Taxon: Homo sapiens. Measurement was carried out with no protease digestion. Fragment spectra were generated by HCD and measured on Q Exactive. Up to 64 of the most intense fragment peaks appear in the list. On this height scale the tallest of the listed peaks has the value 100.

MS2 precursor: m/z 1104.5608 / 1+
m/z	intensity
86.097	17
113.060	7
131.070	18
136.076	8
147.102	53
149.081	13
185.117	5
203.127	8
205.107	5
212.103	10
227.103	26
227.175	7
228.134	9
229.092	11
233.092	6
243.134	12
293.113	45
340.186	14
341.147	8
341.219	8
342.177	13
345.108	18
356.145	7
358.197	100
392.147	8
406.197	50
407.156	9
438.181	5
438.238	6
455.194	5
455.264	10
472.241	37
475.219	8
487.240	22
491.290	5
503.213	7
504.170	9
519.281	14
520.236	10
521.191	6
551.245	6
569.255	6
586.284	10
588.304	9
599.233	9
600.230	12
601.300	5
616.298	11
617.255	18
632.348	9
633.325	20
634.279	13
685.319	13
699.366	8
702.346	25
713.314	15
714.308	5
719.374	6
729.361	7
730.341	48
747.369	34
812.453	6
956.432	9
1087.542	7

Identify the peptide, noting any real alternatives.
YEILNNPEL
Match confidence: almost certain
Other candidates: nothing close

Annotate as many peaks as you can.
imm(L/I): 86.097
imm(Y): 136.076
int(NP): 212.103
int(PE): 227.103
int(IL): 227.175
int(LN): 228.134
int(NN): 229.092
y2-H2O: 243.134
b2: 293.113
y3-H2O: 340.186
int(NPE): 341.147
int(ILN): 341.219
int(LNN): 342.177
y3: 358.197
b3: 406.197
int(ILNN): 455.264
y4: 472.241
a4: 491.290
b4: 519.281
y5-NH3: 569.255
y5: 586.284
b5-NH3: 616.298
b5: 633.325
y6: 699.366
a6: 719.374
b6-H2O: 729.361
b6-NH3: 730.341
b6: 747.369
y7: 812.453
b8-NH3: 956.432

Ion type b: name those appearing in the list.
b2, b3, b4, b5 and b6.

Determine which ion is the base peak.
m/z 358.197 is assigned as y3, that is, the last 3 residues (PEL), charge 1+.